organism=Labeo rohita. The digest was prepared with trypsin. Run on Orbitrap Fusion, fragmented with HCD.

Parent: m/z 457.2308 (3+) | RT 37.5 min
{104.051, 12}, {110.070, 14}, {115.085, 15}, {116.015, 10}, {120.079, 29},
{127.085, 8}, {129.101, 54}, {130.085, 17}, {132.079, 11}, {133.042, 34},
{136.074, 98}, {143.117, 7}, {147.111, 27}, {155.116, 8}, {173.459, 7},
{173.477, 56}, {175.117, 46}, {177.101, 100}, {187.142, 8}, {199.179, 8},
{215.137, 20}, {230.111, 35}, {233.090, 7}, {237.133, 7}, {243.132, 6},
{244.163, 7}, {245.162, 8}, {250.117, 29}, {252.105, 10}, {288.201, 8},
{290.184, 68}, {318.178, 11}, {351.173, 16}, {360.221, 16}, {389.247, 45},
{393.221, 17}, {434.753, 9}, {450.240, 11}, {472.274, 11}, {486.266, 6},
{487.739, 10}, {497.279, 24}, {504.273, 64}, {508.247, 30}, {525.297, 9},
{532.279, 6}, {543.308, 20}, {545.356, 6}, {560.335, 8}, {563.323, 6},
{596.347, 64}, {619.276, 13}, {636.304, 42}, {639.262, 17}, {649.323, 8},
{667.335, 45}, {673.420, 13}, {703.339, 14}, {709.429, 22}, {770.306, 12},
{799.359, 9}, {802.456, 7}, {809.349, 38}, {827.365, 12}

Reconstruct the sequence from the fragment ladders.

The 3+ precursor ion, m/z 457.2308, has neutral mass 1368.671 Da.

y ions in order from the C-terminus, measured from water plus a proton (19.018):
y1 175.117: +156.099 = R
y2 288.201: +113.084 = L/I
y3 389.247: +101.046 = T
y4 504.273: +115.026 = D
y5 667.335: +163.062 = Y
y6 827.365: +160.030 = C(+57.02)
Subtracting the last y ion from MH+: 542.31 = a stretch of undetermined residues

b ladder, read from the N-terminal end, beginning with a proton (1.007):
b(n) 472.274: +471.267 = a stretch of undetermined residues
b(n) 543.308: +71.034 = A
b(n) 703.339: +160.031 = C(+57.02)

Sequence with mass gaps: (471.267 Da)AC[Carbamidomethyl]YDTLR. Read L as L or I.

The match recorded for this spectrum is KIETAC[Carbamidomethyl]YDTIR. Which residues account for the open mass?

KIET weighs 471.269, for the gap of 471.267.
Total: 1368.671 Da calculated, 1368.671 Da from the precursor.

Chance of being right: 0.99
Ion assignments: 136.074 immonium Y; 504.273 y4; 175.117 y1; 667.335 y5; 389.247 y3; 809.349 y6-H2O; 133.042 immonium C(cam); 543.308 b5; 703.339 b6; 827.365 y6; 472.274 b4; 525.297 b5-H2O; 288.201 y2; 649.323 y5-H2O; 486.266 y4-H2O